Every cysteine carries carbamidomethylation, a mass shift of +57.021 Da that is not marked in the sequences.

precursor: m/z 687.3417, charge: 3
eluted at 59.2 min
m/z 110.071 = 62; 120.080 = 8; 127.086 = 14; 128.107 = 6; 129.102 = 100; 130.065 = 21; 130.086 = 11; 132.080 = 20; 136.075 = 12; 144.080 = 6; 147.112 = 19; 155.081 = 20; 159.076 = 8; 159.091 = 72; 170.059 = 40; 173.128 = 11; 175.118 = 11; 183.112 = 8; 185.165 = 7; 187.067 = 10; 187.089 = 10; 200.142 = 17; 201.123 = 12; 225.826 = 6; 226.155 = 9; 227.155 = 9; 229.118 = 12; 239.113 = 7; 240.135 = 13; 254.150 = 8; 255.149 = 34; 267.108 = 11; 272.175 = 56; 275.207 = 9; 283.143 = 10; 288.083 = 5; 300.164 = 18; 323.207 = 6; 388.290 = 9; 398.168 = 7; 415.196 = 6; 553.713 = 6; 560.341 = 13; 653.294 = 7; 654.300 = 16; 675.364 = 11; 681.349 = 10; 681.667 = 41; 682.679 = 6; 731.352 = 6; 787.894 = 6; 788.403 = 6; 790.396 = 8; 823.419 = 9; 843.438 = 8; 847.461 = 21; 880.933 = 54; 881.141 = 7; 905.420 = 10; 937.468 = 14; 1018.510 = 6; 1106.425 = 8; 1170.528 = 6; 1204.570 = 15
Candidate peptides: {"WLDALEKGELDDN(+0.98)GDLKK": 0.99}
PTMs: deamidation on N13 | Theoretical neutral mass: 2059.0110 Da | Precursor error: -3.7 ppm | Matched intensity: 47% | Bond coverage: 14 of 17 | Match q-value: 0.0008 | Source protein: INO80 complex subunit B (INO80B, Q9C086) | Position in protein: 152-169 | Taxon: Homo sapiens | Observed mass: 2059.003 Da | Residues the ladder does not order: E6-K7, G8-E9, G14-D15
Peaks accounted for: y1-H2O = 129.102, y1-NH3 = 130.086, y1 = 147.112, immonium W = 159.091, a2 = 272.175, y2 = 275.207, int. DN(+0.98)G = 288.083, y3 = 388.290, b3 = 415.196, y5 = 560.341, y6 = 675.364, parent-H2O+++ = 681.349, parent-NH3+++ = 681.667, y13++ = 731.352, y14++ = 787.894, y7 = 790.396, y15++ = 823.419, y16++ = 880.933, y8 = 905.420, y17++ = 937.468, y9 = 1018.510, y11 = 1204.570

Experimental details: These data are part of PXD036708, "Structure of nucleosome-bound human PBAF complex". The sample was obtained from Homo sapiens. Experimental condition: strain: Expi293F; material: purified recombinant PBAF complex bound to acetylated nucleosome; treatment: DSS cross-linking with ADP-BeF3. Digestion enzyme: trypsin. Spectra were acquired by HCD fragmentation; the instrument was Q Exactive.